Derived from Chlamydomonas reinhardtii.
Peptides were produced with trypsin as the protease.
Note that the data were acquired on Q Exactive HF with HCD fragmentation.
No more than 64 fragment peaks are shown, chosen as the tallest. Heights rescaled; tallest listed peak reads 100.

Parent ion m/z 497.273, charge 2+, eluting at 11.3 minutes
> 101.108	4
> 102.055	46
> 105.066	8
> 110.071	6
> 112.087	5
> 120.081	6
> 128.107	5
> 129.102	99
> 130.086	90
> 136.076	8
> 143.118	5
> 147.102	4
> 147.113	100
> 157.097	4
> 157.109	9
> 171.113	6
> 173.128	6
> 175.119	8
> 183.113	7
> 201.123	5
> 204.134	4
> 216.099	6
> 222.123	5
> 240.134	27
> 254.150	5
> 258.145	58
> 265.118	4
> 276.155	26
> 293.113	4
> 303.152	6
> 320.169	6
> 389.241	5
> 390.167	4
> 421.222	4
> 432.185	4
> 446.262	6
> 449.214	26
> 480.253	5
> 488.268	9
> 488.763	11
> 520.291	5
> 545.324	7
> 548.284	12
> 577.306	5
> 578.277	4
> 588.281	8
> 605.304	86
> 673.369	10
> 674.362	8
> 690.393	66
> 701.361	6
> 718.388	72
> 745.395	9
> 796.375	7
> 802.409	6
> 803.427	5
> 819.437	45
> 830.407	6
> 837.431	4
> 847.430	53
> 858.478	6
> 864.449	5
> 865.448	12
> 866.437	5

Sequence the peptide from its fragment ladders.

The precursor has m/z 497.273 and charge 2+, which gives a neutral mass of 992.531 Da.

y ions in order from the C-terminus, measured from water plus a proton (19.018):
y1 147.113: +128.095 = K
y2 276.155: +129.042 = E
y3 389.241: +113.086 = L/I
y4 446.262: +57.021 = G
y5 545.324: +99.062 = V
y6 674.362: +129.038 = E
y7 837.431: +163.069 = Y
What is left from the last y ion to MH+: 156.11 = R

Take a proton (1.007) as the start and read the b series from the N-terminus:
b2 320.169: +319.162 = a gap that could be R + Y
b3 449.214: +129.045 = E
b4 548.284: +99.070 = V
b5 605.304: +57.020 = G
b6 718.388: +113.084 = L/I
b7 847.430: +129.042 = E
From the last b ion to the whole peptide (MH+ - H2O): 128.10 = K

The assignment is RYEVGLEK, and calculation gives its mass as 992.529 Da. Caveat: nothing in these steps tells L from I.

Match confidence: almost certain
Peak annotations: [(147.11, "y(1)+"), (129.10, "y(1)-H2O+"), (130.09, "y(1)-NH3+"), (605.30, "b(5)+"), (718.39, "b(6)+"), (690.39, "a(6)+"), (258.15, "y(2)-H2O+"), (847.43, "b(7)+"), (102.06, "E immonium"), (819.44, "y(7)-H2O+"), (276.16, "y(2)+"), (449.21, "b(3)+"), (548.28, "b(4)+"), (488.76, "prec-NH3++"), (488.27, "prec-H2O++"), (674.36, "y(6)+"), (588.28, "b(5)-NH3+"), (136.08, "Y immonium"), (545.32, "y(5)+"), (701.36, "b(6)-NH3+"), (171.11, "int(GL)"), (320.17, "b(2)+"), (303.15, "b(5)++"), (830.41, "b(7)-NH3+"), (446.26, "y(4)+"), (577.31, "a(5)+"), (112.09, "R-NH3 immonium"), (389.24, "y(3)+"), (520.29, "a(4)+"), (143.12, "int(GL-CO)"), (421.22, "a(3)+"), (432.19, "b(3)-NH3+"), (293.11, "int(YE)"), (837.43, "y(7)+"), (265.12, "int(YE-CO)"), (101.11, "K immonium"), (157.10, "int(VG)")]